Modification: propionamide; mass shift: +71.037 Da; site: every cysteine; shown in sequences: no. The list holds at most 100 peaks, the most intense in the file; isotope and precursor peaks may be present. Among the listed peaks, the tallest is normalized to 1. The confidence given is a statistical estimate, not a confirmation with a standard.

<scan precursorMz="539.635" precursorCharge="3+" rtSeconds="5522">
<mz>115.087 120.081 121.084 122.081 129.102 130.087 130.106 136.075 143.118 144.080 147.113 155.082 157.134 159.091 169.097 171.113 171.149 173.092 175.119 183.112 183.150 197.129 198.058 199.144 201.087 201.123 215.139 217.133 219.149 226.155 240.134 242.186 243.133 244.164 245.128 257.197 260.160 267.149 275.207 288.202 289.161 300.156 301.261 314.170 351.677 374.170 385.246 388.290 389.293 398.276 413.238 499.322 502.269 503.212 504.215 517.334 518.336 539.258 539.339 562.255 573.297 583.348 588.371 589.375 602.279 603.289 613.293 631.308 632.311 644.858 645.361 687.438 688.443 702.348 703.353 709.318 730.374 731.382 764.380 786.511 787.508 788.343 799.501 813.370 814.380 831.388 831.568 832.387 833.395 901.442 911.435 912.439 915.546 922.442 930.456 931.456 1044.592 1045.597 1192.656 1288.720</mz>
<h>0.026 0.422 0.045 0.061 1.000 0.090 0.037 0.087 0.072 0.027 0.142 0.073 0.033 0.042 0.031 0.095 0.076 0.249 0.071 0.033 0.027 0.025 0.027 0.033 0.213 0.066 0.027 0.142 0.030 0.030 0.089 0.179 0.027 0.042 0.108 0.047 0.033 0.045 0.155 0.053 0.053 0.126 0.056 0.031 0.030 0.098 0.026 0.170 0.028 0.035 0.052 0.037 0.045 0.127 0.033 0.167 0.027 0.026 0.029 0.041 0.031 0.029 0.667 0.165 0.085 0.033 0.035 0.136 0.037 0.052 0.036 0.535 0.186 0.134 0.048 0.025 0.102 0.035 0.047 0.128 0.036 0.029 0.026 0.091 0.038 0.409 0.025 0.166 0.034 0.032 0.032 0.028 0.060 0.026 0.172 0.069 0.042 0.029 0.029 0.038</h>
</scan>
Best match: no reliable match

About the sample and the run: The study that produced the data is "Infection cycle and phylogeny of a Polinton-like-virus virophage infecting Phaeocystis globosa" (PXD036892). The study isolates and characterises a virophage (PgVV-14T) that co-infects the alga Phaeocystis globosa together with the giant virus PgV-14T. Proteomics was done on purified viral particles, a virophage-only lysate, and infected versus control cells at early, middle and late infection (4, 6 and 8 h). The proteins underwent trypsin digestion. Which fragmentation method? HCD.